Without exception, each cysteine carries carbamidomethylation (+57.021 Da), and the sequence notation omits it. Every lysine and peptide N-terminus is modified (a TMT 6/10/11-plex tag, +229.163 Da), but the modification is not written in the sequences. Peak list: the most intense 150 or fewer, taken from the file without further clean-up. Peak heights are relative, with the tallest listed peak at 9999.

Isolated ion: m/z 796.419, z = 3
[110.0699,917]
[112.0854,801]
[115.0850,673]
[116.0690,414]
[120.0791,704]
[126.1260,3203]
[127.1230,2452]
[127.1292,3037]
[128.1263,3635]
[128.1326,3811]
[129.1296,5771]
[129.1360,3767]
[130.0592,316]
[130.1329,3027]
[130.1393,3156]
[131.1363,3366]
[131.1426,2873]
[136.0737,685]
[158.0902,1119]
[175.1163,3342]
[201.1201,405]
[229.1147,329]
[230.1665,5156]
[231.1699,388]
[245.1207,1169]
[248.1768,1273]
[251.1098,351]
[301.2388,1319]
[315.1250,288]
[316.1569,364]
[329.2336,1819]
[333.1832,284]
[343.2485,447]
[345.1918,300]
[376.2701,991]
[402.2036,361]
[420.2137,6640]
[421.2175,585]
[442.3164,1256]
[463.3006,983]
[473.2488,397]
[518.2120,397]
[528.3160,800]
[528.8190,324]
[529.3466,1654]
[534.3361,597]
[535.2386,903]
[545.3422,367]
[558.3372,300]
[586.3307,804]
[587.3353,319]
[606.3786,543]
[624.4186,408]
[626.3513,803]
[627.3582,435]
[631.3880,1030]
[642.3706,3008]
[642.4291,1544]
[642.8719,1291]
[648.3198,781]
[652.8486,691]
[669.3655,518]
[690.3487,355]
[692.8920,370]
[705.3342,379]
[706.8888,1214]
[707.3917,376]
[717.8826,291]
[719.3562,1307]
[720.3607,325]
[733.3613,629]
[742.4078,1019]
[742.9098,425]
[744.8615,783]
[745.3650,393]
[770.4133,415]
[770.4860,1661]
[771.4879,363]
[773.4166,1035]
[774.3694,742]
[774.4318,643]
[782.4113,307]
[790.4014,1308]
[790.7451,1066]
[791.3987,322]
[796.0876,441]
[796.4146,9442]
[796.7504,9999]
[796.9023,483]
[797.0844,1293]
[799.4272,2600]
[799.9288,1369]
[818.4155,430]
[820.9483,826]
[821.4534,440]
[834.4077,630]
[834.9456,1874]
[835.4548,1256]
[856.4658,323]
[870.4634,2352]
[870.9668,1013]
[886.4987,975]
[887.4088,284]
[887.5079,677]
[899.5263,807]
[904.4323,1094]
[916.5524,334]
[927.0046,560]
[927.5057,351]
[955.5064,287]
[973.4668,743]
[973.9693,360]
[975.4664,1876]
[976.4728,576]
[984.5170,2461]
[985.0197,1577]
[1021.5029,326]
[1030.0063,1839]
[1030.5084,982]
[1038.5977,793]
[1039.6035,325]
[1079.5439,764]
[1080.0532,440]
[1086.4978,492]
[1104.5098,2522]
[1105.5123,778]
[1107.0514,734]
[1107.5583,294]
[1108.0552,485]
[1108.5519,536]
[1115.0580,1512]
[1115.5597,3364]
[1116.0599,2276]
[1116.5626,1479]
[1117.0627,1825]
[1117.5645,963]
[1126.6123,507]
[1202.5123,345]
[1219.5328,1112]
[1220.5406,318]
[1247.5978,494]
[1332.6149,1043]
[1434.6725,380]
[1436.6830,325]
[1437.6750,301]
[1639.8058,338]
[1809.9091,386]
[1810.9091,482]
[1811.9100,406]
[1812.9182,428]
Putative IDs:
* VLSLQERLDEANAALDSASR, very strong
PTMs: only the fixed ones
Elemental formula: C97[13C]4H172N29[15N]O36
Calculated mass: 2386.2655 Da
Backbone bonds with an ion: 18 of 19
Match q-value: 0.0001
Organism: Mus musculus
Precursor neutral mass: 2386.235 Da
Peak assignments: 112.0854 [immonium R-NH3] | 126.1260 [reporter] | 127.1230 [reporter] | 127.1292 [reporter] | 128.1263 [reporter] | 128.1326 [reporter] | 129.1296 [reporter] | 129.1360 [reporter] | 130.1329 [reporter] | 130.1393 [reporter] | 131.1363 [reporter] | 131.1426 [reporter] | 158.0902 [y1-NH3] | 175.1163 [y1] | 201.1201 [internal-LS] | 229.1147 [internal-LD] | 230.1665 [whole tag] | 231.1699 [whole tag 13C] | 245.1207 [y2-NH3] | 301.2388 [a1] | 315.1250 [internal-EAN] | 316.1569 [y3-NH3] | 329.2336 [b1] | 333.1832 [y3] | 402.2036 [y4-H2O] | 420.2137 [y4] | 421.2175 [y4 13C] | 442.3164 [b2] | 518.2120 [y5-NH3] | 528.3160 [b7²⁺] | 528.8190 [b7²⁺ 13C] | 529.3466 [b3] | 535.2386 [y5] | 624.4186 [b4-H2O] | 642.3706 [b9²⁺] | 642.4291 [b4] | 642.8719 [b9²⁺ 13C] | 648.3198 [y6] | 706.8888 [b10²⁺] | 707.3917 [b10²⁺ 13C] | 719.3562 [y7] | 720.3607 [y7 13C] | 742.4078 [b11²⁺] | 742.9098 [b11²⁺ 13C] | 744.8615 [y14²⁺] | 745.3650 [y14²⁺ 13C] | 770.4860 [b5] | 771.4879 [b5 13C] | 796.4146 [p³⁺] | 796.7504 [p³⁺ 13C] | 797.0844 [p³⁺ 13C2] | 799.4272 [b12²⁺] | 799.9288 [b12²⁺ 13C] | 834.9456 [b13²⁺] | 835.4548 [b13²⁺ 13C] | 870.4634 [b14²⁺] | 870.9668 [b14²⁺ 13C] | 887.4088 [y9-NH3] | 899.5263 [b6] | 904.4323 [y9] | 927.0046 [b15²⁺] | 927.5057 [b15²⁺ 13C] | 973.4668 [y18²⁺] | 973.9693 [y18²⁺ 13C] | 975.4664 [y10] | 976.4728 [y10 13C] | 984.5170 [b16²⁺] | 985.0197 [b16²⁺ 13C] | 1021.5029 [y19-NH3²⁺] | 1030.0063 [y19²⁺] | 1030.5084 [y19²⁺ 13C] | 1038.5977 [b7-NH3] | 1039.6035 [b7-NH3 13C] | 1086.4978 [y11-H2O] | 1104.5098 [y11] | 1105.5123 [y11 13C] | 1202.5123 [y12-NH3] | 1219.5328 [y12] | 1220.5406 [y12 13C] | 1332.6149 [y13]

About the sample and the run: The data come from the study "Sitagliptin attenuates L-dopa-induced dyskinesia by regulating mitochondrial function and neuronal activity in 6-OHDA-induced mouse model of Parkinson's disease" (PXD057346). This sample is of Mus musculus origin. Conditions of this sample: run type: fraction series; material: striatum; mixed conditions: vehicle + L-dopa and sitagliptin + L-dopa; fraction: fraction 01. Protease used: trypsin. Mass spectrometer: Orbitrap Exploris 240. Fragmentation method: HCD.